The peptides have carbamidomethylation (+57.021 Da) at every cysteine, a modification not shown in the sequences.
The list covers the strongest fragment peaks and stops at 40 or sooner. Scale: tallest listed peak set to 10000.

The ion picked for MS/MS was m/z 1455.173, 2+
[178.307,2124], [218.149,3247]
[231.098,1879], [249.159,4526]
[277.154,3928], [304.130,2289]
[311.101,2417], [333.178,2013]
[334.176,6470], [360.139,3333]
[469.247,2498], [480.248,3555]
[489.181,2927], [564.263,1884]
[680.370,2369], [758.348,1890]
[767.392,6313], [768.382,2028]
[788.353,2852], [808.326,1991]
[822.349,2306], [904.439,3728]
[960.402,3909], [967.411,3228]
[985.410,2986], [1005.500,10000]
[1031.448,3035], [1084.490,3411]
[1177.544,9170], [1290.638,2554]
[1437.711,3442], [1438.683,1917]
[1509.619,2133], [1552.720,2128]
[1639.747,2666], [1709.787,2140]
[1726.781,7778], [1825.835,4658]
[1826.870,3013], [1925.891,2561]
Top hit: YLGYTEEEVVSSDFIGDTHSSIFDAK (prob. 99%)
Elemental formula: C130H189N29O47; Share of listed intensity explained: 72%; Backbone bonds with an ion: 17 of 25; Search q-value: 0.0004; Neutral mass: 2908.331 Da; Residues whose order the peaks leave open: Y1-L2, Y4-E8, G16-D17, S21-I22, A25-K26
Matched peaks: [(218.149, "y2+"), (231.098, "TE internal"), (249.159, "a2+"), (277.154, "b2+"), (333.178, "y3+"), (334.176, "b3+"), (360.139, "TEE internal"), (480.248, "y4+"), (489.181, "TEEE internal"), (680.370, "y6+"), (767.392, "y7+"), (904.439, "y8+"), (967.411, "b8-H2O+"), (985.410, "b8+"), (1005.500, "y9+"), (1084.490, "b9+"), (1177.544, "y11+"), (1290.638, "y12+"), (1437.711, "y13+"), (1552.720, "y14+"), (1639.747, "y15+"), (1709.787, "y16-NH3+"), (1726.781, "y16+"), (1825.835, "y17+")]

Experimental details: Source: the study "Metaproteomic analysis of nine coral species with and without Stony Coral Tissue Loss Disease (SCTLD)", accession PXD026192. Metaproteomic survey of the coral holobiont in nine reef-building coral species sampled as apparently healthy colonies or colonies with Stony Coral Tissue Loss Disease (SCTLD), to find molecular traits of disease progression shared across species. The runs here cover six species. The sample: organism: Meandrina meandrites; material: coral nubbin (tissue with skeleton). The protease used was trypsin. These spectra were measured on Orbitrap Fusion Lumos.